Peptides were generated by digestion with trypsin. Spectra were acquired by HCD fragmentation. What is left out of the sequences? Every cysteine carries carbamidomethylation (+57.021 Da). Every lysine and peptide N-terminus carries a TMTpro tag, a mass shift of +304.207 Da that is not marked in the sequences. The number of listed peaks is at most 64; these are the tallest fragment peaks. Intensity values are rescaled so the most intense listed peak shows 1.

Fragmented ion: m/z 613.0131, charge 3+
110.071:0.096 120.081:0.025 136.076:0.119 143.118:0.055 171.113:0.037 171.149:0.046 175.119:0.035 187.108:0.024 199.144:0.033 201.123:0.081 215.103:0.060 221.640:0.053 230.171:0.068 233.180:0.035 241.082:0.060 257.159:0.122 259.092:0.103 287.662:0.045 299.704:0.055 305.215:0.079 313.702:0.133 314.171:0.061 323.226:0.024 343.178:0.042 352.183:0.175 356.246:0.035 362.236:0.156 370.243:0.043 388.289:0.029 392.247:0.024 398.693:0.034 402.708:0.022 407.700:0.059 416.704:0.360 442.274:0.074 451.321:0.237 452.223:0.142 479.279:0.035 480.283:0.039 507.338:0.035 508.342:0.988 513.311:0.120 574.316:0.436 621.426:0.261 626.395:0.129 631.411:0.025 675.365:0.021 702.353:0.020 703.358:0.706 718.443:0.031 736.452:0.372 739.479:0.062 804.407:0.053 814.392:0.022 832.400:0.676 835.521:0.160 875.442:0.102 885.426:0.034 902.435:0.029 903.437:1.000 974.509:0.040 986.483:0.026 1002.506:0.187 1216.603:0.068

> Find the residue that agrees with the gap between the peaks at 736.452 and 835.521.
The gap is 99.069, which matches valine (V), residue mass 99.068.

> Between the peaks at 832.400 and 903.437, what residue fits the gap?
gap=71.037; residue=alanine (A); residue mass=71.037

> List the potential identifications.
GPDEEAVVDLGK
Confidence: very high
Alternatives: nothing close

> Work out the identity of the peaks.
{"143.12": "int(AV-CO)", "171.11": "int(AV)", "171.15": "int(VV-CO)", "187.11": "int(VD-CO)", "199.14": "int(VV)", "215.10": "int(VD)", "241.08": "int(EE-H2O)", "259.09": "int(EE)", "305.22": "intact tag", "314.17": "int(VVD)", "362.24": "b1", "451.32": "y1", "508.34": "y2", "574.32": "b3", "621.43": "y3", "675.37": "a4", "703.36": "b4", "718.44": "y4-H2O", "736.45": "y4", "804.41": "a5", "814.39": "b5-H2O", "832.40": "b5", "835.52": "y5", "875.44": "a6", "885.43": "b6-H2O", "903.44": "b6", "974.51": "a7", "1002.51": "b7", "1216.60": "b9"}

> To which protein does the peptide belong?
Sodium bicarbonate cotransporter 3 (SLC4A7, Q9Y6M7), residues 12 to 23.

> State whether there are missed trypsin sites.
No site was missed.

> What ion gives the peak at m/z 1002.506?
The peak at m/z 1002.506 is b7: the first 7 residues (GPDEEAV), charge 1+.